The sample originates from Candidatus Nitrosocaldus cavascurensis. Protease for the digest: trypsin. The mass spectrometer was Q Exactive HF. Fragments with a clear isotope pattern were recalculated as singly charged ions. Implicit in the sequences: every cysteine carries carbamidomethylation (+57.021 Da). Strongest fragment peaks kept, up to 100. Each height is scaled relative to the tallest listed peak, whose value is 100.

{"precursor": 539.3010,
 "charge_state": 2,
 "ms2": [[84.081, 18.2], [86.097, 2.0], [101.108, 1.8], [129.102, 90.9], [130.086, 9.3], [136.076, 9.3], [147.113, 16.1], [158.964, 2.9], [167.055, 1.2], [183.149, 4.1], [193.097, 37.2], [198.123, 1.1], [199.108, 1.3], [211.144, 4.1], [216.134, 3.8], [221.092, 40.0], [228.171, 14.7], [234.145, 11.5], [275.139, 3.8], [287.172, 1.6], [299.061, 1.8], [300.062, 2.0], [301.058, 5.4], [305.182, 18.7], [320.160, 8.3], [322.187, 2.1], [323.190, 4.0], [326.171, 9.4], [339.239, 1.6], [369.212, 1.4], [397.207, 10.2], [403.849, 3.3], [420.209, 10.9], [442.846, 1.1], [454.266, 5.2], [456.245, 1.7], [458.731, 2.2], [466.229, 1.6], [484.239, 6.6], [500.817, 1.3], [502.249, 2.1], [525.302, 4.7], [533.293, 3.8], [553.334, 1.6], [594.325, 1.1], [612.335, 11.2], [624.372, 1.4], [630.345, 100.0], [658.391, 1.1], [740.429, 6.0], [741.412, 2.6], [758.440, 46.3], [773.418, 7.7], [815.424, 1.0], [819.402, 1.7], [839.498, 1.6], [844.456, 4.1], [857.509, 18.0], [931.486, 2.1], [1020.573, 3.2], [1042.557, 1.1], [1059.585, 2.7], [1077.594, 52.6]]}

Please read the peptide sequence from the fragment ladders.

A precursor at m/z 539.3010 with charge 2+ means a neutral mass of 1076.587 Da.

Starting from water plus a proton (19.018), the y series reads from the C-terminus:
y1 147.113: +128.095 = K
y2 234.145: +87.032 = S
y3 305.182: +71.037 = A
y4 420.209: +115.027 = D
y5 533.293: +113.084 = L/I
y6 630.345: +97.052 = P
y7 758.440: +128.095 = K
y8 857.509: +99.069 = V
y9 1020.573: +163.064 = Y
What remains between the final y ion and the whole peptide (MH+)? 57.02 = G

Series: b; read from: N-terminus; start: a proton (1.007):
b2 221.092: +220.085 = a gap consistent with G + Y
b3 320.160: +99.068 = V
b? 658.391: +338.231 = a stretch of undetermined residues
b? 773.418: +115.027 = D
b? 844.456: +71.038 = A
b? 931.486: +87.030 = S
Delta mass, final b ion to full peptide (MH+ minus water): 128.10 = K

Record: peptide GYVKPIDASK, matched; mass 1076.587 Da, calculated. The steps do not tell L from I, so the letters chosen there are not shown by the ladders.

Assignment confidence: firm, 99%
Peak identities:
| m/z | ion |
|---|---|
| 84.081 | imm(K-NH3) |
| 86.097 | imm(L/I) |
| 101.108 | imm(K) |
| 129.102 | y1-H2O |
| 130.086 | y1-NH3 |
| 136.076 | imm(Y) |
| 147.113 | y1 |
| 183.149 | internal-PI-CO |
| 193.097 | a2 |
| 211.144 | internal-PI |
| 216.134 | y2-H2O |
| 221.092 | b2 |
| 228.171 | internal-VK |
| 234.145 | y2 |
| 287.172 | y3-H2O |
| 305.182 | y3 |
| 320.160 | b3 |
| 326.171 | internal-PID |
| 339.239 | internal-KPI |
| 397.207 | internal-PIDA |
| 420.209 | y4 |
| 454.266 | internal-KPID |
| 484.239 | internal-PIDAS |
| 533.293 | y5 |
| 612.335 | y6-H2O |
| 630.345 | y6 |
| 658.391 | b6 |
| 740.429 | y7-H2O |
| 741.412 | y7-NH3 |
| 758.440 | y7 |
| 773.418 | b7 |
| 839.498 | y8-H2O |
| 844.456 | b8 |
| 857.509 | y8 |
| 931.486 | b9 |
| 1020.573 | y9 |
| 1077.594 | prec |